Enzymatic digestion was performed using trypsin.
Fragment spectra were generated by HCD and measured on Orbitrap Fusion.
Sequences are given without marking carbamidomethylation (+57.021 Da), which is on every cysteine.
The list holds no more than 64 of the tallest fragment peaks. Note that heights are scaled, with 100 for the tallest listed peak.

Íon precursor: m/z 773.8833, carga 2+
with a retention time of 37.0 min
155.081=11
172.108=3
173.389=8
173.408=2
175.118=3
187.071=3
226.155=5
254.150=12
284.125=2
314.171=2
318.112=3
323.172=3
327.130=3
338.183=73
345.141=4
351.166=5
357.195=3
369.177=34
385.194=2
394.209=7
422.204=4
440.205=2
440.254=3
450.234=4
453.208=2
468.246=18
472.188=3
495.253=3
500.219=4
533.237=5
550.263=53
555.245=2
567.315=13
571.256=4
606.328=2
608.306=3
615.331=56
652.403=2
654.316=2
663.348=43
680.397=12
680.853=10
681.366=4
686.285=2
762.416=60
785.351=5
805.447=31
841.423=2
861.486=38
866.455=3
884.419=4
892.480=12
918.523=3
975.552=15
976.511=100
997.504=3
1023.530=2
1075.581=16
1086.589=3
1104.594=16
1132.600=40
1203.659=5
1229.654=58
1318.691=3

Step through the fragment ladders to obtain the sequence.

The precursor at m/z 773.8833 with charge 2+ has a neutral mass of 1545.752 Da.

The y series goes from the C-terminus, and its starting value is water plus a proton (19.018):
y1 175.118: +156.100 = R
y2 338.183: +163.065 = Y
y3 453.208: +115.025 = D
y4 550.263: +97.055 = P
y5 663.348: +113.085 = L/I
y6 762.416: +99.068 = V
y7 861.486: +99.070 = V
y8 976.511: +115.025 = D
y9 1075.581: +99.070 = V
y10 1132.600: +57.019 = G
y11 1229.654: +97.054 = P
From the last y ion to the intact peptide (MH+): 317.11 = perhaps M + W (order unknown)

Reading from the N-terminal end, the b series starts at a proton (1.007):
b ion 187.071: +186.064 = perhaps W, or A + D, or E + G (order unknown)
b ion 318.112: +131.041 = M
b ion 472.188: +154.076 = perhaps G + P (order unknown)
b ion 571.256: +99.068 = V
b ion 686.285: +115.029 = D
b ion 785.351: +99.066 = V
b ion 884.419: +99.068 = V
b ion 997.504: +113.085 = L/I

The steps fix [gap 186.064]MPGVDVVLPDYR, where a mass stands for residues that they leave open. L stands for leucine or isoleucine, which have the same mass.

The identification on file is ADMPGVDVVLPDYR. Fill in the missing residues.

- AD: calculated 186.064, observed 186.064
Its calculated mass is 1545.750 Da, and the precursor gives 1545.752.

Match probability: 99%
Identified fragments: 175.12 -> y1 | 338.18 -> y2 | 453.21 -> y3 | 550.26 -> y4 | 663.35 -> y5 | 762.42 -> y6 | 861.49 -> y7 | 976.51 -> y8 | 1075.58 -> y9 | 1132.60 -> y10 | 1229.65 -> y11 | 615.33 -> y11++ | 680.85 -> y12++ | 187.07 -> b2 | 318.11 -> b3 | 472.19 -> b5 | 571.26 -> b6 | 686.29 -> b7 | 785.35 -> b8 | 884.42 -> b9 | 997.50 -> b10 | 533.24 -> y4-NH3 | 606.33 -> y11-H2O++ | 155.08 -> int PG | 254.15 -> int PGV | 314.17 -> int VDV | 369.18 -> int PGVD | 385.19 -> int MPGV | 468.25 -> int PGVDV | 567.32 -> int PGVDVV
Probable second peptide in the scan: AGTDVEGIPIFDSVK (2+, m/z 774.40): 345.14 -> b4 | 805.45 -> y7 | 975.55 -> y9 | 1104.59 -> y10 | 1203.66 -> y11 | 1318.69 -> y12